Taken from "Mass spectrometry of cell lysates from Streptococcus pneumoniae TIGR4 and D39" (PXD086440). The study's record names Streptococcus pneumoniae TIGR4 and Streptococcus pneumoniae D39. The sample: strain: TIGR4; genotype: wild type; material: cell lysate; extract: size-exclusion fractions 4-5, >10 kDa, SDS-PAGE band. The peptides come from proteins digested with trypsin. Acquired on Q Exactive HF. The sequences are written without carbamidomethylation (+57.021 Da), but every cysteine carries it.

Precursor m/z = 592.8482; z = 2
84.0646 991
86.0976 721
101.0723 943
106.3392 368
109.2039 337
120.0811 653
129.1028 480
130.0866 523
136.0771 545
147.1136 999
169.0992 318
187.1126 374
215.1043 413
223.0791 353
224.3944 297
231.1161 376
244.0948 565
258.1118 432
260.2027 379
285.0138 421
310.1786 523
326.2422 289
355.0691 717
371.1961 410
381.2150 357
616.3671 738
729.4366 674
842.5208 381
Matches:
1) VDQLIEQVIK (prob. 99%)
Theoretical neutral mass: 1183.6812 Da
Backbone bonds with an ion: 5 of 9
From protein: Uncharacterized RNA methyltransferase SP_1029 (SP_1029, Q97R12)
Taxon: Streptococcus pneumoniae
Observed mass: 1183.682 Da
Residues whose order the peaks leave open: V1-D2, E6-I9
Ions assigned:
84.0646 991 unassigned
86.0976 721 imm. L/I
101.0723 943 imm. Q
106.3392 368 unassigned
109.2039 337 unassigned
120.0811 653 unassigned
129.1028 480 y1-H2O
130.0866 523 y1-NH3
136.0771 545 unassigned
147.1136 999 y1
169.0992 318 unassigned
187.1126 374 unassigned
215.1043 413 b2
223.0791 353 unassigned
224.3944 297 unassigned
231.1161 376 unassigned
244.0948 565 unassigned
258.1118 432 unassigned
260.2027 379 unassigned
285.0138 421 unassigned
310.1786 523 unassigned
326.2422 289 unassigned
355.0691 717 unassigned
371.1961 410 IEQ internal
381.2150 357 unassigned
616.3671 738 y5
729.4366 674 y6
842.5208 381 y7